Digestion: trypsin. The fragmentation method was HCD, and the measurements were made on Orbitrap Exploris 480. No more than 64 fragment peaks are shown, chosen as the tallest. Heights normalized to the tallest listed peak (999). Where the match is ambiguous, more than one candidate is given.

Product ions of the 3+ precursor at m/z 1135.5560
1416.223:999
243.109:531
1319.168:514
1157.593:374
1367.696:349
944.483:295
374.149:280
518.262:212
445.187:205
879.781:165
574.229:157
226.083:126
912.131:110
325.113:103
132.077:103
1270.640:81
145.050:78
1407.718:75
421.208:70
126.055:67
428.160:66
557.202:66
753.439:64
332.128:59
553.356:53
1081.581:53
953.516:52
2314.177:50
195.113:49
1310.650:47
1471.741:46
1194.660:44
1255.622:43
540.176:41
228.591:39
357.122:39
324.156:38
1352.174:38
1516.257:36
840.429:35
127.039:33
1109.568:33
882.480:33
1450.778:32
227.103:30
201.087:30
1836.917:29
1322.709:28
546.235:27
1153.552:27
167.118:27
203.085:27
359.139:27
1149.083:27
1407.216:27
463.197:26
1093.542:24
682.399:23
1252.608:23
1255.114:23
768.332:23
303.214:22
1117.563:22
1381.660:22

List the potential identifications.
NQMAEPPPPEPPAGPSEVEQQLQAEAEHLRK (0.99)

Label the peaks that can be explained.
internal-PP-CO = 167.118 | internal-PP = 195.113 | internal-AE = 201.087 | internal-MA = 203.085 | b_2-NH3+ = 226.083 | internal-EP = 227.103 | b_2+ = 243.109 | y_2+ = 303.214 | internal-EPP = 324.156 | internal-MAE = 332.128 | b_3-NH3+ = 357.122 | b_3+ = 374.149 | internal-EPPP = 421.208 | b_4-NH3+ = 428.160 | b_4+ = 445.187 | internal-PPPPE = 518.262 | a_5+ = 546.235 | y_4+ = 553.356 | b_5-NH3+ = 557.202 | b_5+ = 574.229 | y_5+ = 682.399 | y_6+ = 753.439 | b_7+ = 768.332 | y_7+ = 882.480 | y_8+ = 953.516 | y_9+ = 1081.581 | y_21-NH3++ = 1149.083 | y_21++ = 1157.593 | y_10+ = 1194.660 | y_23++ = 1270.640 | y_24-NH3++ = 1310.650 | y_24++ = 1319.168 | y_11+ = 1322.709 | y_25++ = 1367.696 | y_26-H2O++ = 1407.216 | y_26-NH3++ = 1407.718 | y_26++ = 1416.223 | y_12+ = 1450.778 | y_27-H2O++ = 1471.741 | y_28++ = 1516.257 | y_21+ = 2314.177

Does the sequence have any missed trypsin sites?
The number of missed sites is 1: after R30.

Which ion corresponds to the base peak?
The m/z 1416.223 peak is y_26++, meaning the last 26 residues (PPPPEPPAGPSEVEQQLQAEAEHLRK), charge 2+.

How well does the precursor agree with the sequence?
Using the theoretical m/z of 1135.5562, one obtains an error of -0.1 ppm.

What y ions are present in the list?
y2, y4, y5, y6, y7, y8, y9, y10, y11, y12, y21, y23, y24, y25, y26 and y28.